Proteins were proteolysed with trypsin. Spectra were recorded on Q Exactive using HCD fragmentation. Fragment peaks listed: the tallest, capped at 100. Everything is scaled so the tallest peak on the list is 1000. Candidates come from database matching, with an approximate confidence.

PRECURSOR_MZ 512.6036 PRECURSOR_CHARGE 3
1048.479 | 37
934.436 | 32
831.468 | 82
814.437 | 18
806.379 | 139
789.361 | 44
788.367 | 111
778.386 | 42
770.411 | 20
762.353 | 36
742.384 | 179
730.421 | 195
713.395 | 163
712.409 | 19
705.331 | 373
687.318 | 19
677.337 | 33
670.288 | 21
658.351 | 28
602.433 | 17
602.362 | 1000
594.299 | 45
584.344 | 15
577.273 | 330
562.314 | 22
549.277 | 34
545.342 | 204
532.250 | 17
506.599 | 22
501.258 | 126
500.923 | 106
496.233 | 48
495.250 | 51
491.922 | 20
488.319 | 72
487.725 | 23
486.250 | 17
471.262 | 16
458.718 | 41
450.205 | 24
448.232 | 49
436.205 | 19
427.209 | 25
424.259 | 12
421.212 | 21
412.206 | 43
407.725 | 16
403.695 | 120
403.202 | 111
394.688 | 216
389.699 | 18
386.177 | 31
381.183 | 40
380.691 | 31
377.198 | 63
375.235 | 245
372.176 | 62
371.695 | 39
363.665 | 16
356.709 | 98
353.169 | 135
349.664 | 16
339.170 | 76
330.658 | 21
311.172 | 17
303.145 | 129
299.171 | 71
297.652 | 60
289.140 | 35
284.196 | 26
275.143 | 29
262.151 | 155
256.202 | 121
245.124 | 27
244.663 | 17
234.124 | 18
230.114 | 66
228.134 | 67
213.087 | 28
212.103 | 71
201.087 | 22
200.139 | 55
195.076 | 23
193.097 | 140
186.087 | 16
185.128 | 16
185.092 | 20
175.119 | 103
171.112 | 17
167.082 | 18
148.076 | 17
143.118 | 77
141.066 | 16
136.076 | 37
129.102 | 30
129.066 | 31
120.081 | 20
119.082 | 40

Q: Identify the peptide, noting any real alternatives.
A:
* (cam)-YRAEQTQGGLISR	probable

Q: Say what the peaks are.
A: Y immonium 136.076; GL-CO internal 143.118; GL internal 171.112; y1 175.119; QG internal 186.087; a1 193.097; AE internal 201.087; QT-H2O internal 212.103; GGL internal 228.134; QT internal 230.114; y4^2 244.663; y2-NH3 245.124; y2 262.151; GLI internal 284.196; b4^2 289.140; b5^2 353.169; y7-H2O^2 356.709; y3 375.235; b2 377.198; b6-H2O^2 394.688; b6^2 403.695; y8-NH3^2 407.725; b3 448.232; b7-H2O^2 458.718; y9-H2O^2 471.262; b8-NH3^2 487.725; y4 488.319; b8^2 496.233; p-H2O^3 506.599; y5 545.342; a4 549.277; b4 577.273; y6 602.362; y12^2 658.351; a5 677.337; b5-H2O 687.318; b5 705.331; y7-H2O 712.409; y7-NH3 713.395; y7 730.421; a6 778.386; b6-H2O 788.367; b6 806.379; y8-NH3 814.437; y8 831.468; b7 934.436; b9 1048.479

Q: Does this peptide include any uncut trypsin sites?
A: The count is 1, after R2.

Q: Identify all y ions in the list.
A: y1, y2, y3, y4, y5, y6, y7, y8 and y12.

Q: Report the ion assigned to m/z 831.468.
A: m/z 831.468 is y8: the last 8 residues (TQGGLISR), charge 1+.

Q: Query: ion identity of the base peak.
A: At m/z 602.362: y6, corresponding to the last 6 residues (GGLISR), charge 1+.